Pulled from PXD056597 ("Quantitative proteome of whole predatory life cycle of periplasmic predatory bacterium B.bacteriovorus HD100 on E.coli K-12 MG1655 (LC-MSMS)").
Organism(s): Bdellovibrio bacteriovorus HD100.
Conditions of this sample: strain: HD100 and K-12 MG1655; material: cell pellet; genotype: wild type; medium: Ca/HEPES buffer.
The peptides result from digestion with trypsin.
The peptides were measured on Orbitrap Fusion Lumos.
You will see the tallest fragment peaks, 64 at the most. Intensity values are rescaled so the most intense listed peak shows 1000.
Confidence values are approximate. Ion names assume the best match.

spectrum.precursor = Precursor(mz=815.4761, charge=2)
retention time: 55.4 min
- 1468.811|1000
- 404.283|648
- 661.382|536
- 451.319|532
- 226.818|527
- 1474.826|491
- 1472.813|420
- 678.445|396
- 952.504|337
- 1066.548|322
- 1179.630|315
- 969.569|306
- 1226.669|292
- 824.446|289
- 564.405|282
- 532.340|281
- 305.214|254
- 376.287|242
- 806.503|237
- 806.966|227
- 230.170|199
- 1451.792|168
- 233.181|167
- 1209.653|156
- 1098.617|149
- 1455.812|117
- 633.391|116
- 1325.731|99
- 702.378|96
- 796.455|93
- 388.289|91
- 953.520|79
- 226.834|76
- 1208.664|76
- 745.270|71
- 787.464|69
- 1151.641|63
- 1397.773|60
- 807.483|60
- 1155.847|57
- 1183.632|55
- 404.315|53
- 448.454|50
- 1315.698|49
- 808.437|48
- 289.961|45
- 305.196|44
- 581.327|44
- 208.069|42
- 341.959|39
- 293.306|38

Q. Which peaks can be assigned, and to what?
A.
* 451.32 = y1
* 564.41 = y2
* 678.45 = y3
* 806.50 = y4
* 969.57 = y5
* 1098.62 = y6
* 1226.67 = y7
* 404.28 = b1
* 532.34 = b2
* 661.38 = b3
* 824.45 = b4
* 952.50 = b5
* 1066.55 = b6
* 1179.63 = b7
* 1208.66 = y7-H2O
* 376.29 = a1
* 633.39 = a3
* 796.46 = a4
* 1151.64 = a7
* 806.97 = parent-NH3 2+
* 305.21 = intact tag

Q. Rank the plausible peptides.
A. (tmtpro)-VQEYQNLK(tmtpro) (99%)

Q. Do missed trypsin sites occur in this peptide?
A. The peptide contains none.

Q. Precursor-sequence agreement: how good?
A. -0.4 ppm, based on a calculated m/z of 815.4764.